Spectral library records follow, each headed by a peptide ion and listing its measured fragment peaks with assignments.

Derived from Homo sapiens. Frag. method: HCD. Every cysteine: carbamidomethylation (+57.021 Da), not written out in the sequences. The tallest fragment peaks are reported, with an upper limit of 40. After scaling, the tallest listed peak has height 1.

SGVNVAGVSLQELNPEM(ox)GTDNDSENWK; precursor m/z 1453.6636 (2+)
Ion at 333.194, int. 0.10 <y2>
Ion at 358.172, int. 0.12 <b4>
Ion at 440.214, int. 0.11 <b5-NH3>
Ion at 447.233, int. 0.10 <y3>
Ion at 457.241, int. 0.16 <b5>
Ion at 528.277, int. 0.12 <b6>
Ion at 567.286, int. 0.08 <b7-H2O>
Ion at 568.274, int. 0.13 <b7-NH3>
Ion at 585.300, int. 0.15 <b7>
Ion at 606.298, int. 0.09
Ion at 639.341, int. 0.09
Ion at 656.376, int. 0.10 <a8>
Ion at 663.306, int. 0.16 <y5>
Ion at 666.358, int. 0.12 <b8-H2O>
Ion at 667.342, int. 0.16 <b8-NH3>
Ion at 684.367, int. 0.34 <b8>
Ion at 771.396, int. 0.10 <b9>
Ion at 778.343, int. 0.19 <y6>
Ion at 892.379, int. 0.18 <y7>
Ion at 1007.408, int. 0.12 <y8>
Ion at 1012.534, int. 0.09 <b11>
Ion at 1141.581, int. 0.13 <b12>
Ion at 1165.469, int. 0.23 <y10>
Ion at 1254.667, int. 0.12 <b13>
Ion at 1312.503, int. 0.17 <y11>
Ion at 1368.703, int. 0.23 <b14>
Ion at 1410.631, int. 0.14
Ion at 1436.606, int. 0.29
Ion at 1474.610, int. 0.24 <y13-CH4SO>
Ion at 1520.590, int. 0.08 <y13-H2O>
Ion at 1521.572, int. 0.13 <y13-NH3>
Ion at 1538.606, int. 1.00 <y13>
Ion at 1588.641, int. 0.10 <y14-CH4SO>
Ion at 1652.650, int. 0.36 <y14>
Ion at 1765.734, int. 0.16 <y15>
Ion at 1894.787, int. 0.14 <y16>
Ion at 2022.790, int. 0.10
Ion at 2222.950, int. 0.26 <y19>
Ion at 2379.097, int. 0.10
Ion at 2380.024, int. 0.10
Estimated probability: 0.99

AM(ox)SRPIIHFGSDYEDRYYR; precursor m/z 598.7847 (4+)
Ion at 110.071, int. 1.00 <imm. H>
Ion at 120.081, int. 0.71 <imm. F>
Ion at 129.102, int. 0.20
Ion at 130.086, int. 0.06
Ion at 136.075, int. 0.29 <imm. Y>
Ion at 138.055, int. 0.08
Ion at 147.113, int. 0.08
Ion at 175.119, int. 0.12 <y1>
Ion at 199.180, int. 0.09 <int(II-CO)>
Ion at 210.025, int. 0.06
Ion at 227.175, int. 0.05 <int(II)>
Ion at 233.128, int. 0.08
Ion at 249.159, int. 0.05
Ion at 285.133, int. 0.05 <int(HF)>
Ion at 322.680, int. 0.05
Ion at 329.176, int. 0.16 <y4²⁺>
Ion at 386.689, int. 0.17 <y5²⁺>
Ion at 415.753, int. 0.06
Ion at 429.751, int. 0.07
Ion at 447.752, int. 0.07
Ion at 461.749, int. 0.09 <b8²⁺>
Ion at 532.742, int. 0.27 <y7²⁺>
Ion at 536.567, int. 0.13 <y12³⁺>
Ion at 582.784, int. 0.16 <p-CH4SO⁴⁺>
Ion at 583.033, int. 0.19 <p-CH4SO⁴⁺ 13C>
Ion at 608.352, int. 0.06 <b6-CH4SO>
Ion at 617.258, int. 0.07
Ion at 662.282, int. 0.44 <y10²⁺>
Ion at 664.821, int. 0.05 <b12²⁺>
Ion at 672.349, int. 0.10 <b6>
Ion at 685.006, int. 0.06
Ion at 693.439, int. 0.08
Ion at 721.437, int. 0.16 <b7-CH4SO>
Ion at 725.352, int. 0.05 <y17³⁺>
Ion at 735.816, int. 0.59 <y11²⁺>
Ion at 757.438, int. 0.10 <a7>
Ion at 785.431, int. 0.28 <b7>
Ion at 795.351, int. 0.06
Ion at 804.345, int. 0.15 <y12²⁺>
Ion at 837.404, int. 0.06
Estimated probability: 0.99